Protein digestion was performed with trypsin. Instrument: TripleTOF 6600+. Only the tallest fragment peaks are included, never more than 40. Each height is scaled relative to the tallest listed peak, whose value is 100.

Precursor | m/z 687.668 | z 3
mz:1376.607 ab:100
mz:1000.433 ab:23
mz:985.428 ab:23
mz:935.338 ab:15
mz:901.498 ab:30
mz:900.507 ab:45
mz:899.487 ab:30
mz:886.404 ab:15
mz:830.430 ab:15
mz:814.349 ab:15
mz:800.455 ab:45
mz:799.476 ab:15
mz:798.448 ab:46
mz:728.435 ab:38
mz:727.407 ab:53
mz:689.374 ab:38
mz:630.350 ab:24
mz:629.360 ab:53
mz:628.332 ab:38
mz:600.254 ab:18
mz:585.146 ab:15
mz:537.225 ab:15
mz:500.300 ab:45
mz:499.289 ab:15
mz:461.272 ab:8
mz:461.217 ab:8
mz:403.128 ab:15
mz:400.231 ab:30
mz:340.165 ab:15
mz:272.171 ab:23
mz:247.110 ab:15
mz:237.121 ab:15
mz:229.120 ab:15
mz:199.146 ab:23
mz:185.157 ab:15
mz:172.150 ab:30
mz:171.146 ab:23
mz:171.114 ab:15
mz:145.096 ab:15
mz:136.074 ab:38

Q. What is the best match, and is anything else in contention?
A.
1. VVNGDDVDANYTAVEVQPR	99%

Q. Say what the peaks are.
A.
ion	m/z
y6	727.407
y7	798.448
imm Y	136.074
y5	628.332
y3	400.231
y8	899.487
a2	171.146
b2	199.146
y2	272.171
b6	600.254
y4	499.289
b8	814.349

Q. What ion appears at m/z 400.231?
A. That's y3 at m/z 400.231, in other words the last 3 residues (QPR), charge 1+.